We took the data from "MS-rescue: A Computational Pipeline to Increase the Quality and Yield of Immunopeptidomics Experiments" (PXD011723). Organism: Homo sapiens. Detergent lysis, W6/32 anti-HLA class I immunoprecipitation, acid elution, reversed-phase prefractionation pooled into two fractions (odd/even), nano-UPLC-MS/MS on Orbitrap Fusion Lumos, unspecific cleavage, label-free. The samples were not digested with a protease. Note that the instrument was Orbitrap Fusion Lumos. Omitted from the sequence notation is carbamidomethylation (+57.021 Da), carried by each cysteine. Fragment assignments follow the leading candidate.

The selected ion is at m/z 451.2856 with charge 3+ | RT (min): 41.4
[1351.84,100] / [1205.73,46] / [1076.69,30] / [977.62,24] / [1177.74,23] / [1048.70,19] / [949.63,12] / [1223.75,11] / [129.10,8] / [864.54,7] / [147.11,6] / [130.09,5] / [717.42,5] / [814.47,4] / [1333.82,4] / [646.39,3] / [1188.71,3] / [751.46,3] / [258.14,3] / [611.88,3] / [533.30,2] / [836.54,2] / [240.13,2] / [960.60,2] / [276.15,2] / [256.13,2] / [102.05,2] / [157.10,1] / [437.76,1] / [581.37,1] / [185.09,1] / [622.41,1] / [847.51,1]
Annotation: 147.11 = y1 +K, 276.15 = y2 +E, 622.41 = b5, 751.46 = b6 +E, 864.54 = b7 +I, 977.62 = b8 +I, 1076.69 = b9 +V, 1205.73 = b10 +E, 129.10 = y1-H2O, 130.09 = y1-NH3, 258.14 = y2-H2O, 847.51 = b7-NH3, 960.60 = b8-NH3, 1188.71 = b10-NH3, 836.54 = a7, 949.63 = a8, 1048.70 = a9, 1177.74 = a10, 1351.84 = parent, 102.05 = immonium E
Match: RLVPREIIVEK
Match probability: 99%
Calculated monoisotopic mass: 1350.8347 Da; Precursor error: +0.2 ppm; Intensity explained: 88%; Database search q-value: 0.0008; Order taken from the database: R1-R5